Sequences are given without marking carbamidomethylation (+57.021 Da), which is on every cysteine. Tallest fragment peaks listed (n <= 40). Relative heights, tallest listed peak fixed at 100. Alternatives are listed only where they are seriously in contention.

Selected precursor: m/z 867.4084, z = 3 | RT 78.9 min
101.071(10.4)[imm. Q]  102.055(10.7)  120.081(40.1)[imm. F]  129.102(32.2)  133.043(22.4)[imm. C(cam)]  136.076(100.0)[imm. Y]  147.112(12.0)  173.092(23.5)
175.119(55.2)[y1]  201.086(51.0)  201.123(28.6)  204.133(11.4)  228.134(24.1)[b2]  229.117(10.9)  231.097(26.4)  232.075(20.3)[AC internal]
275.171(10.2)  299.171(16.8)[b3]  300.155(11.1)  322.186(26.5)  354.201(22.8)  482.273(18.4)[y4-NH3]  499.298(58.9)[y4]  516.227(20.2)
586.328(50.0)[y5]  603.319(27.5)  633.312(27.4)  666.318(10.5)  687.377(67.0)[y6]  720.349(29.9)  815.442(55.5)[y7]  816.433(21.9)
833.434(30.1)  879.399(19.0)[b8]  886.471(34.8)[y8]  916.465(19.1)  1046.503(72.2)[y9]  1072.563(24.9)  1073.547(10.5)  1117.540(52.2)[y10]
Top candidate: LNAGFFNDPSYASVACAQTSPNIR
How sure: 90%
Not ruled out: none
Calculated monoisotopic mass: 2599.2125 Da
Precursor error: -3.5 ppm
Share of listed intensity explained: 59%
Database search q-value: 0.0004
From protein: Uncharacterized protein (PTTT1_LOCUS10215, A0A8J9SY60)
Protein positions: 140-163
Stretches of unproven order: L1-N2, G4-D8, P9-V14, P21-I23

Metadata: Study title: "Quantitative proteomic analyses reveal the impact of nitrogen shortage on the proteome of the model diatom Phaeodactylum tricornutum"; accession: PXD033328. The biological source of the sample is Phaeodactylum tricornutum. Sample details: strain: Pt1 CCMP2561; material: cells; time: 7 days. Digestion was done with trypsin. These are HCD spectra acquired on Q Exactive HF.